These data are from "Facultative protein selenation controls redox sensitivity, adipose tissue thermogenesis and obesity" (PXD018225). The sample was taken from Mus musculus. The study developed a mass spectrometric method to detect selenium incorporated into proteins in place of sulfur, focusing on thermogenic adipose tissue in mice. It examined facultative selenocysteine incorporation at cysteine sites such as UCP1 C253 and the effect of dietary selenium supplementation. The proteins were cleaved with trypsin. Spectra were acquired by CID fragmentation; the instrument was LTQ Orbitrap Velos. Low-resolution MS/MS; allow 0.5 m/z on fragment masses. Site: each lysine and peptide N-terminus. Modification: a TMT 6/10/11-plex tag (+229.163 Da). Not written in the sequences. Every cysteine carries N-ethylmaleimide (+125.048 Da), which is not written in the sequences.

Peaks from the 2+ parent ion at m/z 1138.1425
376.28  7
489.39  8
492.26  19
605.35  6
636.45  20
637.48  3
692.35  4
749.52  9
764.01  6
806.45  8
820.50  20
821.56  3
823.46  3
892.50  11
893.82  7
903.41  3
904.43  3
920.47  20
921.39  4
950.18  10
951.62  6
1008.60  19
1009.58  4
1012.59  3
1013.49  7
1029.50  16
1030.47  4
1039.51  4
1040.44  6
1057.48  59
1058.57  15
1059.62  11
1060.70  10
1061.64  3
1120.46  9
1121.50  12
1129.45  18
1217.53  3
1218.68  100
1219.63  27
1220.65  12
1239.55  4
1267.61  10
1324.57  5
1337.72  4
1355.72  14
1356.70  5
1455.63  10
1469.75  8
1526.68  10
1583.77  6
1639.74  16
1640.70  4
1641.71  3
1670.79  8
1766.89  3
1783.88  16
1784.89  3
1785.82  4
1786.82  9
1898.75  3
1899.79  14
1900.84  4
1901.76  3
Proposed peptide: FDLSNNHPLGMAIFLK, probability 0.99
Modifications: only the fixed ones; Molecular formula: C100[13C]8H169N23[15N]2O26S; Calculated monoisotopic mass: 2274.2600 Da; Cleavages seen: 15 of 15; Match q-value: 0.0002; Taxon: Mus musculus; Precursor neutral mass: 2274.270 Da
Interpreted peaks: [(376.28, "y1"), (489.39, "y2"), (492.26, "b2"), (605.35, "b3"), (636.45, "y3"), (637.48, "y3 isotope"), (692.35, "b4"), (749.52, "y4"), (806.45, "b5"), (820.50, "y5"), (821.56, "y5 isotope"), (892.50, "y14++ or a6"), (903.41, "b6-NH3"), (920.47, "b6"), (921.39, "b6 isotope"), (950.18, "y15++"), (951.62, "y6"), (1008.60, "y7"), (1009.58, "y7 isotope"), (1029.50, "a7"), (1039.51, "b7-H2O"), (1040.44, "b7-NH3"), (1057.48, "b7"), (1058.57, "b7 isotope"), (1121.50, "y8"), (1218.68, "y9"), (1219.63, "y9 isotope"), (1239.55, "a9"), (1267.61, "b9"), (1324.57, "b10"), (1337.72, "y10-H2O"), (1355.72, "y10"), (1356.70, "y10 isotope"), (1455.63, "b11"), (1469.75, "y11"), (1526.68, "b12"), (1583.77, "y12"), (1639.74, "b13"), (1640.70, "b13 isotope"), (1670.79, "y13"), (1766.89, "y14-NH3"), (1783.88, "y14"), (1784.89, "y14 isotope"), (1786.82, "b14")]